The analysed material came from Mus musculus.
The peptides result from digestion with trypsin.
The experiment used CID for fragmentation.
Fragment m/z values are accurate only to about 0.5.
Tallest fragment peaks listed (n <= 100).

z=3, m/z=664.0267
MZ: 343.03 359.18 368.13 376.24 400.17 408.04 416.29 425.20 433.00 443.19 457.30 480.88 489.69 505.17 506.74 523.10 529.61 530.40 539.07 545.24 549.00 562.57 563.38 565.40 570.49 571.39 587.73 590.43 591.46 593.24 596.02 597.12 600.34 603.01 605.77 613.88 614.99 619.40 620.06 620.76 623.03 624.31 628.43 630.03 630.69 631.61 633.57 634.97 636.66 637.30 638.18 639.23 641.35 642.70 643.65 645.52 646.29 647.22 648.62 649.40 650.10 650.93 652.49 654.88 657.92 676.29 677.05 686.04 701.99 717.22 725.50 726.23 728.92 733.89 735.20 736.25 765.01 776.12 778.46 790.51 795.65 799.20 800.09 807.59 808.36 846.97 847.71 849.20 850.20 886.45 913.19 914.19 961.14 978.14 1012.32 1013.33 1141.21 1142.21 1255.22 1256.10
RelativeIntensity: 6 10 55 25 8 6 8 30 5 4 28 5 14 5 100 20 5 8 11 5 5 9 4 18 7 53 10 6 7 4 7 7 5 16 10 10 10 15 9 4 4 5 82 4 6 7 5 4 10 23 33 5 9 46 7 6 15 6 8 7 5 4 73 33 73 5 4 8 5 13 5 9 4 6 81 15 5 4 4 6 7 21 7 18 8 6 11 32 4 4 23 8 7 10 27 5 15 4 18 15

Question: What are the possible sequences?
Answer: (tmt)-NVENINVENPDFK(tmt)
How sure: very high

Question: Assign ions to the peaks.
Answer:
368.13 → y4^2
400.17 → b5^2
425.20 → y5^2
443.19 → b2
457.30 → b6^2
489.69 → y6^2
506.74 → b7^2
523.10 → y2
539.07 → y7^2
571.39 → b8^2
628.43 → b9^2
638.18 → y3
639.23 → y3 isotope
652.49 → y9^2
657.92 → p-H2O^3
686.04 → b4
717.22 → y4-H2O
735.20 → y4
736.25 → y4 isotope
799.20 → b5
800.09 → b5 isotope
807.59 → b12^2
849.20 → y5
850.20 → y5 isotope
913.19 → b6
914.19 → b6 isotope
978.14 → y6
1012.32 → b7
1013.33 → b7 isotope

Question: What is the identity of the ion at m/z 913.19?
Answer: The annotation at m/z 913.19 is b6, which stands for the first 6 residues (NVENIN), charge 1+.